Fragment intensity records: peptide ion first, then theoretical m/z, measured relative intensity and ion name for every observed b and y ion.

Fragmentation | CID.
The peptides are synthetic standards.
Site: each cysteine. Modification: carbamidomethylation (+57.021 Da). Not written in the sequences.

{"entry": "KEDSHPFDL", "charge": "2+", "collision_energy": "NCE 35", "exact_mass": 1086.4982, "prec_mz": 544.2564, "msms": {"247.129": [50, "y2"], "258.145": [10, "b2"], "347.661": [70, "b6^2"], "373.172": [140, "b3"], "394.197": [30, "y3"], "415.688": [20, "y7^2"], "421.196": [200, "b7^2"], "460.204": [50, "b4"], "478.709": [1000, "b8^2"], "480.209": [30, "y8^2"], "491.250": [780, "y4"], "597.263": [850, "b5"], "628.309": [90, "y5"], "694.315": [30, "b6"], "715.341": [120, "y6"], "830.368": [70, "y7"], "841.384": [100, "b7"], "956.411": [30, "b8"], "959.411": [170, "y8"]}}

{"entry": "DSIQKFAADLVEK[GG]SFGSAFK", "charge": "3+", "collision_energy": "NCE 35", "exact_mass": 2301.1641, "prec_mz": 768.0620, "msms": {"294.181": [130, "y2"], "316.150": [50, "b3"], "328.674": [20, "y6^2"], "360.190": [20, "b6^2"], "365.218": [100, "y3"], "372.190": [60, "y7^2"], "395.708": [10, "b7^2"], "431.227": [20, "b8^2"], "444.209": [70, "b4"], "452.250": [150, "y4"], "488.740": [80, "b9^2"], "493.259": [200, "y8^2"], "509.272": [390, "y5"], "545.282": [120, "b10^2"], "557.780": [150, "y9^2"], "572.304": [60, "b5"], "594.817": [70, "b11^2"], "607.314": [270, "y10^2"], "656.340": [470, "y6"], "659.338": [40, "b12^2"], "663.856": [240, "y11^2"], "719.372": [150, "b6"], "721.370": [80, "y12^2"], "743.372": [1000, "y7"], "756.888": [290, "y13^2"], "780.407": [50, "b13^2"], "790.409": [150, "b7"], "792.407": [70, "y14^2"], "823.923": [60, "b14^2"], "861.446": [170, "b8"], "865.941": [150, "y15^2"], "897.457": [150, "b15^2"], "925.968": [30, "b16^2"], "929.989": [180, "y16^2"], "969.484": [400, "b17^2"], "976.473": [410, "b9"], "985.510": [490, "y8"], "994.018": [150, "y17^2"], "1005.002": [70, "b18^2"], "1050.560": [110, "y18^2"], "1078.537": [70, "b19^2"], "1089.557": [340, "b10"], "1114.553": [530, "y9"], "1188.626": [360, "b11"], "1213.621": [110, "y10"], "1317.668": [150, "b12"], "1326.705": [20, "y11"]}}

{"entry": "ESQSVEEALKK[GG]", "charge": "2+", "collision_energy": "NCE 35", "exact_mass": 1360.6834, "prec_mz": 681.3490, "msms": {"261.156": [270, "y1"], "345.140": [20, "b3"], "389.251": [440, "y2"], "432.173": [20, "b4"], "502.335": [250, "y3"], "509.282": [20, "y8^2"], "531.241": [60, "b5"], "551.275": [30, "b10^2"], "573.372": [430, "y4"], "616.828": [100, "y10^2"], "660.284": [30, "b6"], "702.414": [320, "y5"], "789.326": [40, "b7"], "831.457": [1000, "y6"], "860.363": [80, "b8"], "930.525": [170, "y7"], "973.447": [170, "b9"], "1017.557": [230, "y8"], "1101.542": [80, "b10"], "1145.616": [10, "y9"]}}

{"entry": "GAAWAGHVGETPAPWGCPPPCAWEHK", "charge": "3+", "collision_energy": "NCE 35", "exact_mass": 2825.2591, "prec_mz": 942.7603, "msms": {"457.219": [48, "b5"], "464.211": [24, "y7^2"], "512.737": [71, "y8^2"], "561.263": [428, "y9^2"], "599.294": [24, "y4"], "603.289": [48, "b13^2"], "641.279": [95, "y10^2"], "651.300": [71, "b7"], "669.790": [95, "y11^2"], "670.331": [95, "y5"], "744.855": [48, "b15^2"], "750.368": [190, "b8"], "773.365": [71, "b16^2"], "807.390": [24, "b9"], "811.356": [833, "y13^2"], "830.361": [71, "y6"], "853.381": [428, "b17^2"], "895.401": [262, "y15^2"], "901.907": [71, "b18^2"], "927.414": [143, "y7"], "936.432": [24, "b10"], "998.960": [48, "b20^2"], "1024.467": [214, "y8"], "1037.480": [143, "b11"], "1038.956": [214, "y18^2"], "1078.975": [48, "b21^2"], "1088.491": [71, "y19^2"], "1114.494": [95, "b22^2"], "1121.520": [1000, "y9"], "1134.533": [48, "b12"], "1157.020": [119, "y20^2"], "1185.531": [214, "y21^2"], "1205.570": [595, "b13"], "1207.533": [143, "b23^2"], "1221.049": [357, "y22^2"], "1272.055": [48, "b24^2"], "1281.550": [71, "y10"], "1338.572": [95, "y11"], "1340.584": [71, "b25^2"], "1349.608": [24, "y24^2"], "1488.702": [24, "b15"], "1545.723": [24, "b16"], "1621.704": [24, "y13"], "1705.754": [167, "b17"]}}

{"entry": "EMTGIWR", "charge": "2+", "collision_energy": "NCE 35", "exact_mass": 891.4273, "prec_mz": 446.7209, "msms": {"175.119": [40, "y1"], "261.090": [20, "b2"], "316.679": [170, "y5^2"], "361.198": [1000, "y2"], "362.138": [180, "b3"], "419.159": [30, "b4"], "474.282": [70, "y3"], "531.304": [150, "y4"], "532.244": [50, "b5"], "632.352": [120, "y5"]}}

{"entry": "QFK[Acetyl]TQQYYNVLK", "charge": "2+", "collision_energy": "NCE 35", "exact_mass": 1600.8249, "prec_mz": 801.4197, "msms": {"260.197": [120, "y2"], "276.134": [50, "b2"], "359.265": [90, "y3"], "400.221": [20, "y6^2"], "446.240": [140, "b3"], "473.308": [400, "y4"], "528.280": [20, "y8^2"], "547.287": [70, "b4"], "578.803": [10, "y9^2"], "622.291": [20, "b9^2"], "636.372": [470, "y5"], "663.856": [290, "y10^2"], "671.825": [110, "b10^2"], "675.346": [50, "b5"], "728.367": [20, "b11^2"], "737.390": [90, "y11^2"], "927.493": [600, "y7"], "966.468": [50, "b7"], "1055.552": [570, "y8"], "1129.531": [90, "b8"], "1156.600": [1000, "y9"], "1243.574": [30, "b9"], "1326.705": [340, "y10"], "1342.643": [90, "b10"], "1455.727": [70, "b11"]}}

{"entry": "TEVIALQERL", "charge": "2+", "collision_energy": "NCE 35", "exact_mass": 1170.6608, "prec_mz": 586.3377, "msms": {"231.098": [200, "b2"], "288.203": [50, "y2"], "330.166": [250, "b3"], "417.246": [150, "y3"], "443.250": [170, "b4"], "471.293": [100, "y8^2"], "514.287": [160, "b5"], "520.790": [1000, "b9^2"], "545.304": [250, "y4"], "627.371": [140, "b6"], "658.388": [300, "y5"], "729.425": [470, "y6"], "755.430": [80, "b7"], "842.509": [320, "y7"], "884.472": [50, "b8"], "941.578": [250, "y8"], "1040.573": [20, "b9"]}}

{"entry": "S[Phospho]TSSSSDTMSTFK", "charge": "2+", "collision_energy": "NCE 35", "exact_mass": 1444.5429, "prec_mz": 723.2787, "msms": {"269.053": [170, "b2"], "294.181": [90, "y2"], "356.085": [70, "b3"], "357.678": [20, "y6^2"], "395.229": [120, "y3"], "415.192": [20, "y7^2"], "443.117": [60, "b4"], "482.261": [480, "y4"], "502.224": [50, "y9^2"], "530.149": [30, "b5"], "545.740": [40, "y10^2"], "589.256": [160, "y11^2"], "613.301": [180, "y5"], "617.181": [30, "b6"], "639.780": [60, "y12^2"], "714.349": [1000, "y6"], "732.208": [10, "b7"], "829.376": [250, "y7"], "833.256": [50, "b8"], "916.408": [430, "y8"], "964.297": [60, "b9"], "1003.440": [430, "y9"], "1051.329": [20, "b10"], "1090.472": [340, "y10"], "1152.376": [20, "b11"], "1177.504": [210, "y11"], "1299.445": [60, "b12"]}}